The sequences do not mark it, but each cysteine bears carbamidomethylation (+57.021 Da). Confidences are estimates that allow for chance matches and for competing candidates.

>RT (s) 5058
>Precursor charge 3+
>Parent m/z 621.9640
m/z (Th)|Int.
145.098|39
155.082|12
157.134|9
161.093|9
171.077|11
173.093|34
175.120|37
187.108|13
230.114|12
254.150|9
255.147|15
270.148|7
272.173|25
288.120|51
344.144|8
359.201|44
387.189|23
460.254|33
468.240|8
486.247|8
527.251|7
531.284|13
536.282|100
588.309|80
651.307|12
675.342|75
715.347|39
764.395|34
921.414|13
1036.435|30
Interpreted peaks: 175.12: y1; 272.17: y2; 359.20: y3; 460.25: y4; 531.28: y5; 588.31: y6; 675.34: y7; 921.41: y9; 1036.44: y10; 173.09: b2; 288.12: b3; 387.19: b4; 255.15: y2-NH3; 155.08: b2-H2O; 468.24: b5-H2O; 145.10: a2; 187.11: int(VS); 230.11: int(SAA); 344.14: int(LDD)
Plausible peptides: {"TADVVSAALDDMSGATSPR": "firm, 99%"}
PTMs: none; Chemical formula: C75H126N22O31S; Theoretical neutral mass: 1862.8680 Da; Precursor mass error: +1.2 ppm; Intensity explained: 70%; Bonds covered: 12 of 18; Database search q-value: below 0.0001; Order taken from the database: T1-A2, V5-L9, D11-M12

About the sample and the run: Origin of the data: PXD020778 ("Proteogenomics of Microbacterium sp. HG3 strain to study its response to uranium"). Organism: Microbacterium sp. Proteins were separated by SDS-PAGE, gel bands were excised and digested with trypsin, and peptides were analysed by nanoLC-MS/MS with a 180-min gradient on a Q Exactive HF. The sample: strain: HG3. Protein cleavage by trypsin. Instrument = Q Exactive HF.